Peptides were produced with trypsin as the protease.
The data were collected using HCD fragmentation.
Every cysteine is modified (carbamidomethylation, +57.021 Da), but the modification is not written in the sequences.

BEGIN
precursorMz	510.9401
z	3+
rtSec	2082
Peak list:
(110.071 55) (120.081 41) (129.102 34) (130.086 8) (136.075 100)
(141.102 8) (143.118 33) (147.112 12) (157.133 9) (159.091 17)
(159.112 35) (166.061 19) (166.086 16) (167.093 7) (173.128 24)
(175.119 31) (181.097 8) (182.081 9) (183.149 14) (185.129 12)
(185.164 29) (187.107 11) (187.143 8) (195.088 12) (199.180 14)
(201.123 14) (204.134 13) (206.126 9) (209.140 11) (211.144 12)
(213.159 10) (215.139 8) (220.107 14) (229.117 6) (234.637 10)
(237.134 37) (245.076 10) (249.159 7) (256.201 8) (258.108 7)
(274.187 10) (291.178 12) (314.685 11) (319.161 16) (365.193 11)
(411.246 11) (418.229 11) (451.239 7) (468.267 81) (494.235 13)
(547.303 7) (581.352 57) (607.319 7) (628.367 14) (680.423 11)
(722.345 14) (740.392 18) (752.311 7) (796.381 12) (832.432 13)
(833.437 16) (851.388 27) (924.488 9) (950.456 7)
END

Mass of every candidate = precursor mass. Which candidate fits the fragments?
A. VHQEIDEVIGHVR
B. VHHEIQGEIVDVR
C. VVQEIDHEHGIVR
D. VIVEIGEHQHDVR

A = VHQEIDEVIGHVR. Looking at matched b and y ions, we get 17 for A, 3 for B, 5 for C and 3 for D.

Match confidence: confident
Identified fragments:
468.27  y4
581.35  y5
110.07  imm(H)
237.13  b2
175.12  y1
851.39  b7
722.35  b6
494.24  b4
291.18  y5++
680.42  y6
209.14  a2
411.25  y3
365.19  b3
274.19  y2
234.64  y4++
206.13  y3++
924.49  y8
607.32  b5
950.46  b8
451.24  y4-NH3